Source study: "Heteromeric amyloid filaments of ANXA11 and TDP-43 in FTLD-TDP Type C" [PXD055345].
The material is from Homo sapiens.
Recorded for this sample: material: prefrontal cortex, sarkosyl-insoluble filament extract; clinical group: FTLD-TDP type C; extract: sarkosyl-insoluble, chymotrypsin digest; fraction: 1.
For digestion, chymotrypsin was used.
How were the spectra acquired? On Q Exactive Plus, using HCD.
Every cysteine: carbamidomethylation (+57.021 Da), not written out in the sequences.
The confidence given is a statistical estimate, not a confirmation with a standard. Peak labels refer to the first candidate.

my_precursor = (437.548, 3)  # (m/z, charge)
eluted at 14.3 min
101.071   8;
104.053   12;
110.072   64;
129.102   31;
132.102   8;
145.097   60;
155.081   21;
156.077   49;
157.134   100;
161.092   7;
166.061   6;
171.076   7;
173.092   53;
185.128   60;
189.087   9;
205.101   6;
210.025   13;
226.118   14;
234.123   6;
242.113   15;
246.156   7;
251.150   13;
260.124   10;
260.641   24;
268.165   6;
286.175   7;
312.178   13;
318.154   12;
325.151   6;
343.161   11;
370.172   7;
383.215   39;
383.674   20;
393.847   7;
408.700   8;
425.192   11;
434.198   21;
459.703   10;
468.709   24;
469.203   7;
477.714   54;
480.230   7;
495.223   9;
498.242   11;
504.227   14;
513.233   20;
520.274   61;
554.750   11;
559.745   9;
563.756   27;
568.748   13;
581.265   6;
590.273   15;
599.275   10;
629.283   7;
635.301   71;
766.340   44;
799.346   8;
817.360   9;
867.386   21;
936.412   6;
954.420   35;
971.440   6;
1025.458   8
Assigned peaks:
104.05 → Imm-M
110.07 → Imm-H
145.10 → AT-CO internal
155.08 → AT-H2O internal
156.08 → y1
157.13 → a2
161.09 → ST-CO internal
171.08 → ST-H2O internal
173.09 → AT internal
185.13 → b2
189.09 → ST internal
242.11 → TAS-H2O internal
260.12 → TAS internal
260.64 → y4^2
268.17 → b3-H2O
286.18 → b3
312.18 → y2
318.15 → y5^2
383.22 → y3
383.67 → y6^2
425.19 → y7-H2O^2
434.20 → y7^2
468.71 → y8-H2O^2
469.20 → y8-NH3^2
477.71 → y8^2
480.23 → DHAR internal
504.23 → y9-H2O^2
513.23 → y9^2
520.27 → y4
554.75 → y10-H2O^2
563.76 → y10^2
590.27 → y11-H2O^2
599.28 → y11^2
635.30 → y5
766.34 → y6
867.39 → y7
936.41 → y8-H2O
954.42 → y8
1025.46 → y9
Sequence: LATASTMDHARH, 0.99
Modifications: none
Molecular formula: C53H87N19O18S
Theoretical neutral mass: 1309.6197 Da
Intensity explained: 81%
Bond coverage: 11 of 11
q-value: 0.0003
Source protein: Myelin basic protein (MBP, P02686)
Residues: 149-160
Measured neutral mass: 1309.622 Da
Order not fixed by the main ion series: none